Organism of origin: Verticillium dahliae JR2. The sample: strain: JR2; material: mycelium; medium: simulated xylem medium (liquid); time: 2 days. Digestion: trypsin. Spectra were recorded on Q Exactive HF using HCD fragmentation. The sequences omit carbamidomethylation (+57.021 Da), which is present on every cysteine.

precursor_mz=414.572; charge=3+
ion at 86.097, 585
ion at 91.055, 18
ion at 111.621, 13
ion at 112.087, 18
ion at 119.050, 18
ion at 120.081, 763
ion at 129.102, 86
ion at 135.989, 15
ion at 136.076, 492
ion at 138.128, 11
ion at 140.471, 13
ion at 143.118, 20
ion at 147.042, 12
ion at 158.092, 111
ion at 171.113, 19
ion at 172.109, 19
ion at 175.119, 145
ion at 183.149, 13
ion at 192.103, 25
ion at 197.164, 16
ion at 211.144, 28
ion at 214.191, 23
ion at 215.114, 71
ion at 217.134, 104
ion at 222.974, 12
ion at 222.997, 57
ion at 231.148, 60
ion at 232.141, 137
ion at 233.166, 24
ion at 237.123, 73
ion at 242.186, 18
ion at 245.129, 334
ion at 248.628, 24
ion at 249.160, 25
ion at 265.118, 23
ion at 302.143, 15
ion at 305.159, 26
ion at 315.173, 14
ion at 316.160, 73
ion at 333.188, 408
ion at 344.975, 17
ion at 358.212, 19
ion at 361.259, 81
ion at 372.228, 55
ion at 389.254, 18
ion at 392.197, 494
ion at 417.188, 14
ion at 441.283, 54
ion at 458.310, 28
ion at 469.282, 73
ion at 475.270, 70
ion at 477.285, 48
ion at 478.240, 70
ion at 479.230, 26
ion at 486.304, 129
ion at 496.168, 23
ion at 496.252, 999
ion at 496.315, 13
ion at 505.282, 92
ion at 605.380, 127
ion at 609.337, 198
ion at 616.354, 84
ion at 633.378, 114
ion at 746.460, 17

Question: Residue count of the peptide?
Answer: Number of residues: 10.

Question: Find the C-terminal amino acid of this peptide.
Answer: R = arginine.

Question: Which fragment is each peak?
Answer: {"y1 +R": 175.119, "y2 +G": 232.141, "y3 +T": 333.188, "y4 +Y": 496.252, "y4²⁺": 248.628, "y5 +I": 609.337, "b2 +KL": 242.186, "b4 +PF": 486.304, "b5 +F": 633.378, "b6 +I": 746.460, "y1-NH3": 158.092, "y2-NH3": 215.114, "y3-H2O": 315.173, "y3-NH3": 316.160, "y4-H2O": 478.240, "y4-NH3": 479.230, "b4-NH3": 469.282, "b5-NH3": 616.354, "a2": 214.191, "a4": 458.310, "a5": 605.380, "int. LP-CO": 183.149, "int. LP": 211.144, "int. PF-CO": 217.134, "int. YT-CO": 237.123, "int. PF": 245.129, "int. YT": 265.118, "int. LPF": 358.212, "int. PFF": 392.197, "int. LPFF": 505.282, "immonium L/I": 86.097, "immonium R-NH3": 112.087, "immonium F": 120.081, "immonium Y": 136.076}

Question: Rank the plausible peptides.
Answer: KLPFFIYTGR
Certainty: 0.99

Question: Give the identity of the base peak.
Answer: The peak at m/z 496.252 comes from y4, that is, the last 4 residues (YTGR), charge 1+.

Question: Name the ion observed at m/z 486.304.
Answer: m/z 486.304 corresponds to b4, i.e. the first 4 residues (KLPF), charge 1+.

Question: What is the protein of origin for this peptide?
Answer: Tryptophan--tRNA ligase, cytoplasmic (BJF96_g5397, A0AA45ALC2), residues 102 to 111.

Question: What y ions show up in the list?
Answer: y1, y2, y3, y4 and y5.